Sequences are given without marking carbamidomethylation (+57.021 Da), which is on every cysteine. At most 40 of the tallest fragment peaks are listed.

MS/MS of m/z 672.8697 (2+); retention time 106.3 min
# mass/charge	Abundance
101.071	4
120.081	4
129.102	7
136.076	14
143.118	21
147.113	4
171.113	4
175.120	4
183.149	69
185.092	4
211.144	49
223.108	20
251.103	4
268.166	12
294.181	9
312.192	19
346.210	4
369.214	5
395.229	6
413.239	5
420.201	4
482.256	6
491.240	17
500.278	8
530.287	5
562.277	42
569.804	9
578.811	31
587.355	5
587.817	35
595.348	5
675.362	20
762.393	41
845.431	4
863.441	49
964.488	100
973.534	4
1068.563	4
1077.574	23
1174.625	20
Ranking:
1. GIPLTTSIAAMNR (prob. 0.99)
Mods: none
Theoretical neutral mass: 1343.7231 Da
Mass error: +1.3 ppm
Bonds covered: 10 of 12
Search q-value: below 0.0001
Interpreted peaks: a2 = 143.118 | b2 = 171.113 | y1 = 175.120 | internal IP-CO = 183.149 | internal IP = 211.144 | b3 = 268.166 | internal PLT-H2O = 294.181 | internal PLT = 312.192 | internal PLTT = 413.239 | y3 = 420.201 | y4 = 491.240 | y10-H2O(2+) = 530.287 | y5 = 562.277 | y11-H2O(2+) = 578.811 | y11(2+) = 587.817 | y6 = 675.362 | y7 = 762.393 | y8-H2O = 845.431 | y8 = 863.441 | y9 = 964.488 | y10 = 1077.574 | y11 = 1174.625

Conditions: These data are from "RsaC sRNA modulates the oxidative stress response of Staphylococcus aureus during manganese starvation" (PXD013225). Origin (species): Staphylococcus aureus. Proteins were cut into peptides with trypsin.